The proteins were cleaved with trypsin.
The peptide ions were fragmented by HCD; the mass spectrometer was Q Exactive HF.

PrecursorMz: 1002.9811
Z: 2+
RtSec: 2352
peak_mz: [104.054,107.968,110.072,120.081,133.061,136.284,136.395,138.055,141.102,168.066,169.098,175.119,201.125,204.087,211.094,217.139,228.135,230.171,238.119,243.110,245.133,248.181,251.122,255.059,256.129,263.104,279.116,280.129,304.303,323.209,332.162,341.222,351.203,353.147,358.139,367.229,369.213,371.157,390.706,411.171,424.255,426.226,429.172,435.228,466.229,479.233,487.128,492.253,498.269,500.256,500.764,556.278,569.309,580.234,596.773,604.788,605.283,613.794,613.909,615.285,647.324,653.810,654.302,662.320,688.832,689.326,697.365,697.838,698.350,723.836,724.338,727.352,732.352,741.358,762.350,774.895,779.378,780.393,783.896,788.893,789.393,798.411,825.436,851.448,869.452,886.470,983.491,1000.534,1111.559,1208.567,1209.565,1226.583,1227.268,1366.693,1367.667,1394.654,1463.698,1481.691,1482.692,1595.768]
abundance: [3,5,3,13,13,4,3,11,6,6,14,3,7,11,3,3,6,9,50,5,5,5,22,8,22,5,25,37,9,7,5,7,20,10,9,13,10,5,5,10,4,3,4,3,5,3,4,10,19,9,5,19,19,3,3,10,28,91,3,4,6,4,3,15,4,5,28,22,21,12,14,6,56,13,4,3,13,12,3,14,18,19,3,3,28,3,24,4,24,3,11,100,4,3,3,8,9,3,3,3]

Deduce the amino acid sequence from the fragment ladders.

Neutral mass 2003.948 Da (precursor m/z 1002.9811, 2+).

Take water plus a proton (19.018) as the start and read the y series from the C-terminus:
y1 133.061: +114.043 = N
y2 280.129: +147.068 = F
y3 411.171: +131.042 = M
y 779.378: +368.207 = a gap of unknown composition
From the last y ion up to MH+: 1225.58 = a gap of unknown composition

b fragments, read from the N-terminus, starting with one proton (1.007):
b1 367.229: +366.222 = H with the terminal +229.16
b2 498.269: +131.040 = M
b3 569.309: +71.040 = A
b4 697.365: +128.056 = Q
b5 798.411: +101.046 = T
b6 869.452: +71.041 = A
b7 983.491: +114.039 = N
b8 1111.559: +128.068 = Q
b9 1226.583: +115.024 = D
b11 1394.654: +168.071 = a gap (could be A + P, in either order)
b12 1481.691: +87.037 = S

Given the precursor mass, the b ion at 1481.691 and the y ion at 411.171 break bonds that are 113.10 apart: L/I

The steps fix (tmt)-HMAQTANQD<gap 168.071>SLMFN, where a mass stands for residues that they leave open. Read L as L or I.

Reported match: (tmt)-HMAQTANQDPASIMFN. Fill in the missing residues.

- PA: calculated 168.090, observed 168.071
Its calculated mass is 2003.940 Da, and the precursor gives 2003.948.

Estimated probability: 0.99
Peaks accounted for: imm. M (104.054), imm. H (110.072), imm. F (120.081), y1 (133.061), int PA-28 (141.102), int PA (169.098), int SI (201.125), int IM-28 (217.139), intact tag (230.171), int PAS-18 (238.119), int NQ (243.110), int IM (245.133), int MF-28 (251.122), int PAS (256.129), y2-17 (263.104), int MF (279.116), y2 (280.129), int SIM (332.162), int NQD (358.139), b1 (367.229), int PASI (369.213), int DPAS (371.157), y3 (411.171), int ANQD (429.172), int SIMF (479.233), b2 (498.269), int PASIM (500.256), b8^2+ (556.278), b3 (569.309), b9-18^2+ (604.788), b9-17^2+ (605.283), b9^2+ (613.794), int PASIMF (647.324), b10-17^2+ (653.810), b10^2+ (662.320), b11-18^2+ (688.832), b11-17^2+ (689.326), b4 (697.365), b11^2+ (697.838), b12-18^2+ (732.352), b12^2+ (741.358), y7-17 (762.350), y7 (779.378), b5-18 (780.393), b13-18^2+ (788.893), b13-17^2+ (789.393), b5 (798.411), b6-18 (851.448), b6 (869.452), b7 (983.491), b8 (1111.559), b9-18 (1208.567), b9-17 (1209.565), b9 (1226.583), b11 (1394.654), b12-18 (1463.698), b12 (1481.691), b12 isotope (1482.692)